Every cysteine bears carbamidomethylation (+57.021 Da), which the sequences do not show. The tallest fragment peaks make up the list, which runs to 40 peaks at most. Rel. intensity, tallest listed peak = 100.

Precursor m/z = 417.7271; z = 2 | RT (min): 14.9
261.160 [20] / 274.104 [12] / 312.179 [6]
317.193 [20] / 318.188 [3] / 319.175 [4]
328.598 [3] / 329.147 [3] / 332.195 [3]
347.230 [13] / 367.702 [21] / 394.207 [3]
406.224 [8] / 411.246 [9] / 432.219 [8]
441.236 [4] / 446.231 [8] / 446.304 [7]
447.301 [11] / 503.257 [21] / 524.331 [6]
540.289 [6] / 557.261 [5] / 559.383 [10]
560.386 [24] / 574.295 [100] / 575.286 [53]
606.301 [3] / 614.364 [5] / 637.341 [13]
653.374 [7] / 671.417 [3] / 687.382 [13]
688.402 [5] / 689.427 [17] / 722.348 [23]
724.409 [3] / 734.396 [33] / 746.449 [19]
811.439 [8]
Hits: {"FLAADAAR": "99%"}
Mods: none
Intensity explained: 35%
Cleavages seen: 5 of 7
Species: Myxococcus xanthus
Neutral mass: 833.440 Da
Residues the ladder does not order: A6-R8
Assignments: b(2) = 261.160; y(3) = 317.193; internal-AADA = 329.147; b(3) = 332.195; y(4) = 432.219; y(5) = 503.257; y(6) = 574.295; y(7) = 687.382

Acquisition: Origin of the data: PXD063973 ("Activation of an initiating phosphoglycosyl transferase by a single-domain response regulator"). The sample was taken from Myxococcus xanthus DK 1622. The digestion used trypsin. MS/MS on Orbitrap Exploris 480, fragmentation by HCD.